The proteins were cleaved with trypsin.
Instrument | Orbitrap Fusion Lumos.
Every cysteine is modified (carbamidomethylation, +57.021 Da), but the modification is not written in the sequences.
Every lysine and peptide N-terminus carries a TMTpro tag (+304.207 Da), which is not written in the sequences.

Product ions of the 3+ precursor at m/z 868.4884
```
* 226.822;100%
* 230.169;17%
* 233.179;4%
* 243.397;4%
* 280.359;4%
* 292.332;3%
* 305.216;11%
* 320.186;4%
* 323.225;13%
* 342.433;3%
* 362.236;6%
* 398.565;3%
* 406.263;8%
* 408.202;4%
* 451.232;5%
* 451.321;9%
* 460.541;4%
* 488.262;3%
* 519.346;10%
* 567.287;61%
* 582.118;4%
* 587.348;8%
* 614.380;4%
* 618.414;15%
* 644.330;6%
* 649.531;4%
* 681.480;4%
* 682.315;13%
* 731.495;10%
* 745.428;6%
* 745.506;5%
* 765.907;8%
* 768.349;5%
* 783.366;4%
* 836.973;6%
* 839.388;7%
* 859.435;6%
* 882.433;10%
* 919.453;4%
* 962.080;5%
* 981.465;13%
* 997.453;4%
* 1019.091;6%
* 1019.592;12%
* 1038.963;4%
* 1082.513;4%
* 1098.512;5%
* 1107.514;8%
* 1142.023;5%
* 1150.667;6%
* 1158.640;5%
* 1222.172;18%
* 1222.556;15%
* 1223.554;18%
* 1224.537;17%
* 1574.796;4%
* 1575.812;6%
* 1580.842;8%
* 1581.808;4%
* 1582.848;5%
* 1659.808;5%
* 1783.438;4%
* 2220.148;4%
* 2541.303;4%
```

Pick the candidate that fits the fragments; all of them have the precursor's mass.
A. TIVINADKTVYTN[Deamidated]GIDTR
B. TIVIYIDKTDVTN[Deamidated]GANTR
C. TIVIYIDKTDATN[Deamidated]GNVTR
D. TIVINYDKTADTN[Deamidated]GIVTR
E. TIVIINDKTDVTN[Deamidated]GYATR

E: TIVIINDKTDVTN[Deamidated]GYATR.

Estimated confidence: near certain
Assignments: 567.29 y5, 618.41 b3, 682.32 y6, 1019.59 b13 2+ isotope, 305.22 whole tag, 731.50 b4, 519.35 b2, 882.43 y8, 765.91 y11 2+, 406.26 b1, 1019.09 b13 2+, 1098.51 y10, 997.45 y9, 783.37 y7